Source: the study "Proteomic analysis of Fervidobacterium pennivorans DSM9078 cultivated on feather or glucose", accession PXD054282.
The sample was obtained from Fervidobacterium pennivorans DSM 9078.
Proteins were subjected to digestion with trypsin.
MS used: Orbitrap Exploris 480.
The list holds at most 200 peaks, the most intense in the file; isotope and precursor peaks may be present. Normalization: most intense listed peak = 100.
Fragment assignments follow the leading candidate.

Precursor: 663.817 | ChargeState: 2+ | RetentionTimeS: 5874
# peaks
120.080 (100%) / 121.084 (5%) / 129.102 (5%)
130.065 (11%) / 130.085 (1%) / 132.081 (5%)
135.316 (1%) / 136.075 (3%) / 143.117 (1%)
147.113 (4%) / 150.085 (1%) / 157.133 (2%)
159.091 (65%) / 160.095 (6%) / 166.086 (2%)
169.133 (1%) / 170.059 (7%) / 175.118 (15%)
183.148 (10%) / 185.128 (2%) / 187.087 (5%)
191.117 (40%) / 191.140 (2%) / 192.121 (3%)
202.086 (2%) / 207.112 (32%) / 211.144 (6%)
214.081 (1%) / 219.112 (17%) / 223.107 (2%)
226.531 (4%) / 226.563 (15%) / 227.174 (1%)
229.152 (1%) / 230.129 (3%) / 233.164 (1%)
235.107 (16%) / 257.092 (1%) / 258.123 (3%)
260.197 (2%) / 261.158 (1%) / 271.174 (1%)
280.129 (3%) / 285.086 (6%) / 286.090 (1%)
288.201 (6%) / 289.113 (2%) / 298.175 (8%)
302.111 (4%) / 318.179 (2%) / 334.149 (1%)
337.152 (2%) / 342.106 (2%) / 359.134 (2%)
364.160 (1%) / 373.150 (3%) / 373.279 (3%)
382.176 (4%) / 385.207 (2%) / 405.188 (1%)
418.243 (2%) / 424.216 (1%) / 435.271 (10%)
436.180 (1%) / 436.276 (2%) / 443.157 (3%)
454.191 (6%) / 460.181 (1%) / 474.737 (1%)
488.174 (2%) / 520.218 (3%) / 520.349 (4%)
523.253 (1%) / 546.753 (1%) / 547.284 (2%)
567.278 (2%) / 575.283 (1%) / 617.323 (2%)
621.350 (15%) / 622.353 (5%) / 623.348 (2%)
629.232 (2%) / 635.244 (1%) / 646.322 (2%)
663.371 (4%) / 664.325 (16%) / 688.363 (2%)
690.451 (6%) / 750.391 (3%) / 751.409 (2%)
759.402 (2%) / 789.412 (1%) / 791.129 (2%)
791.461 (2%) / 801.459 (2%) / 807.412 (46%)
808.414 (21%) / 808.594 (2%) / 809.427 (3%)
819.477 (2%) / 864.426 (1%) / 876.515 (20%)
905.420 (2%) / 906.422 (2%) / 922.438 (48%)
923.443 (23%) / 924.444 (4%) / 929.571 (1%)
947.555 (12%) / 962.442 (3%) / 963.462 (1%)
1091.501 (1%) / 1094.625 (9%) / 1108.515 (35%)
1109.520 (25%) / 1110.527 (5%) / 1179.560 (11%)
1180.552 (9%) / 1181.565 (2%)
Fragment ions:
120.08,immonium F
159.09,immonium W
922.44,y7
807.41,y6
191.12,a2
1108.52,y8
1109.52,y8 isotope
923.44,y7 isotope
808.41,y6 isotope
219.11,b2
621.35,y4
175.12,y1
1179.56,y9
435.27,y3
160.10,immonium W isotope
288.20,y2
622.35,y4 isotope
1110.53,y8 2nd isotope
121.08,immonium F isotope
924.44,y7 2nd isotope
302.11,WD internal
373.15,AWD internal
258.12,AW internal
230.13,AW-CO internal
750.39,y5
192.12,a2 isotope
520.22,b4
905.42,y7-NH3
418.24,y3-NH3
906.42,y7-NH3 isotope
488.17,WDGE internal
359.13,WDG internal
436.28,y3 isotope
261.16,FI internal
1091.50,y8-NH3
271.17,y2-NH3
405.19,b3
233.16,FI-CO internal
Sequence: FAWDGEWFIR [confident]
Molecular formula: C66H83N15O15 | Theoretical neutral mass: 1325.6193 Da | Intensity explained: 63% | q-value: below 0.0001 | Protein match: Cellobiose phosphorylase (Ferpe_0816, H9UBN9) | Location: 535-544 | Observed mass: 1325.619 Da